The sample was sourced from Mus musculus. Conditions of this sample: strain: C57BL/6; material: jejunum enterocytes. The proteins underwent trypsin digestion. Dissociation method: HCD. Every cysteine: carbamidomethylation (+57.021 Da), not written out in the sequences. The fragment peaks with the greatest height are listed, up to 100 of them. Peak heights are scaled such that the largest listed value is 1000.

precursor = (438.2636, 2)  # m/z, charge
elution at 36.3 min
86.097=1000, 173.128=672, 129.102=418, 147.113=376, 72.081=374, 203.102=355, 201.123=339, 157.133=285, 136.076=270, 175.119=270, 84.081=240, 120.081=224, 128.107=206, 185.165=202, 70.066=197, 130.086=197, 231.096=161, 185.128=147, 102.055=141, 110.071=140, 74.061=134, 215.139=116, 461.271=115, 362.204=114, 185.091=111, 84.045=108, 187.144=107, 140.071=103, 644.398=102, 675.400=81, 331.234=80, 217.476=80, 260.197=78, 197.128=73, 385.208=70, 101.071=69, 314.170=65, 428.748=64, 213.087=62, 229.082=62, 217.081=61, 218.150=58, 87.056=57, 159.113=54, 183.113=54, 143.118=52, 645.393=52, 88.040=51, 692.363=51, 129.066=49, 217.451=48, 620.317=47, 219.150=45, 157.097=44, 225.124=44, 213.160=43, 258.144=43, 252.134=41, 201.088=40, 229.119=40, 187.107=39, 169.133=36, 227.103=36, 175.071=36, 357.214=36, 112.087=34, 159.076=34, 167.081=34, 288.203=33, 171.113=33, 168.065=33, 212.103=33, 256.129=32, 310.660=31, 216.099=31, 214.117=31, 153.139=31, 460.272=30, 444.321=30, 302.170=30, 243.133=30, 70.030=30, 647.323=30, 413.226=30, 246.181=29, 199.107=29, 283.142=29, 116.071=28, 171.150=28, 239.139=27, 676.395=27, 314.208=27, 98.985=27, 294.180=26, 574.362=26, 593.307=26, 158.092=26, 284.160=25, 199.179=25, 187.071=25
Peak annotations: 147.113 = y1 | 362.204 = y3 | 461.271 = y4 | 574.362 = y5 | 675.400 = y6 | 201.123 = b2 | 302.170 = b3 | 129.102 = y1-H2O | 130.086 = y1-NH3 | 258.144 = y2-NH3 | 183.113 = b2-H2O | 284.160 = b3-H2O | 173.128 = a2 | 314.208 = int(TLV) | 72.081 = imm V | 74.061 = imm T | 84.045 = imm Q-NH3 | 84.081 = imm K-NH3 | 86.097 = imm L/I | 101.071 = imm Q
Match: SLTLVSQK
Match probability: 0.98
Mass error: +0.3 ppm
Matched intensity: 44%
Backbone bonds with an ion: 5 of 7
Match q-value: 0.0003
From protein: Large neutral amino acids transporter small subunit 2 (Slc7a8, Q9QXW9)
Position in protein: 481-488
Species: Mus musculus
Precursor neutral mass: 874.513 Da
Residues the ladder does not order: S1-L2, S6-Q7